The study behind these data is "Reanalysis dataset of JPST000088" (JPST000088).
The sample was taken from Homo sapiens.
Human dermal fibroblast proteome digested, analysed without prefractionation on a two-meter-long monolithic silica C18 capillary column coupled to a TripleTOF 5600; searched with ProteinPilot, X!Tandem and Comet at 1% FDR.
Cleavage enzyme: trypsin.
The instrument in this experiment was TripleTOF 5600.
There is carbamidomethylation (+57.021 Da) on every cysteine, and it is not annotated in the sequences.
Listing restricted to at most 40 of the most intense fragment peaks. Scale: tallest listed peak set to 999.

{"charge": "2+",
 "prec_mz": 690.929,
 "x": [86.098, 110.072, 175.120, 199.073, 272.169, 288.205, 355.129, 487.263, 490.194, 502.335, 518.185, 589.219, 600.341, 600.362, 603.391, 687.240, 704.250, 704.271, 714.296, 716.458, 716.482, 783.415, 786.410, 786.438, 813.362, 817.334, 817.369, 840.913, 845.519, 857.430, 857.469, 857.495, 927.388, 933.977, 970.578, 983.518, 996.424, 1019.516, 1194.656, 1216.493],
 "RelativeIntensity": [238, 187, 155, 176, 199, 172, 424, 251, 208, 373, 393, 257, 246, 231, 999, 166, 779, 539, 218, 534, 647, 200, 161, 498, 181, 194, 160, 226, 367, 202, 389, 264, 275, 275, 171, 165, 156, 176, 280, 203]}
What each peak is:
m/z 86.098: immonium L/I
m/z 175.120: y1
m/z 288.205: y2
m/z 502.335: y4
m/z 603.391: y5
m/z 716.458: y6
Suggested sequence: (-17.03)-QLLVDILTTIIR - more likely than not
Precursor neutral mass: 1379.843 Da